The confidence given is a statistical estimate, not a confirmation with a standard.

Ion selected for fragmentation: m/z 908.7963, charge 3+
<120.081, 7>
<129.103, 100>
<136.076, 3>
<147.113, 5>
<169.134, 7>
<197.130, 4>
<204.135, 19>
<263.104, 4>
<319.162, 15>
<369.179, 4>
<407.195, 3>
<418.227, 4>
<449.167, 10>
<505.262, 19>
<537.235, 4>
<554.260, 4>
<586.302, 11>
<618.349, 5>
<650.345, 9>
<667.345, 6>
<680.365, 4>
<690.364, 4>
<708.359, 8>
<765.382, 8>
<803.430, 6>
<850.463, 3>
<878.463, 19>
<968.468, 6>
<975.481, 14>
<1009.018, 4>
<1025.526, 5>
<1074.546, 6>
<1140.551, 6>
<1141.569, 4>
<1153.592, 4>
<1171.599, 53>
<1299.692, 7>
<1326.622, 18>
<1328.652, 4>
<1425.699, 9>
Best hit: KYDSTLGIFDADVKPVGDNAISVDGK
Reliability: high, 99%
Modified residues: none
Precursor mass error: +0.6 ppm
Share of listed intensity explained: 94%
Bond coverage: 18 of 25
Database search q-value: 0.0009
Neutral mass: 2723.367 Da
Order not shown by the fragments: K1-D3, S4-L6, A11-D12, G17-D18, N19-A20
Assigned peaks: 147.113 y1, 204.135 y2, 319.162 y3, 418.227 y4, 505.262 y5, 618.349 y6, 803.430 y8, 975.481 y10, 1074.546 y11, 1171.599 y12, 586.302 y12++, 1299.692 y13, 650.345 y13++, 1009.018 y20++, 407.195 b3, 708.359 b6, 765.382 b7, 878.463 b8, 1025.526 b9, 1140.551 b10, 1326.622 b12, 1425.699 b13, 129.103 y1-H2O, 1153.592 y12-H2O, 680.365 a6, 850.463 a8, 169.134 internal-PV-CO, 197.130 internal-PV, 263.104 internal-FD, 369.179 internal-PVGD, 449.167 internal-FDAD, 554.260 internal-PVGDNA, 120.081 F immonium, 136.076 Y immonium

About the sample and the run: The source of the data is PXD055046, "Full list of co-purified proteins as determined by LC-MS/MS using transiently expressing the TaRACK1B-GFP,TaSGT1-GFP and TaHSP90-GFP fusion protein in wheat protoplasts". The biological material was derived from Triticum aestivum. The sample: material: protoplasts; genotype: transient expression of TaSGT1-GFP; treatment: bait TaSGT1-GFP; time: 16 h after transfection; extract: immunoprecipitation eluate. Digest: trypsin. For these spectra the fragmentation method was HCD.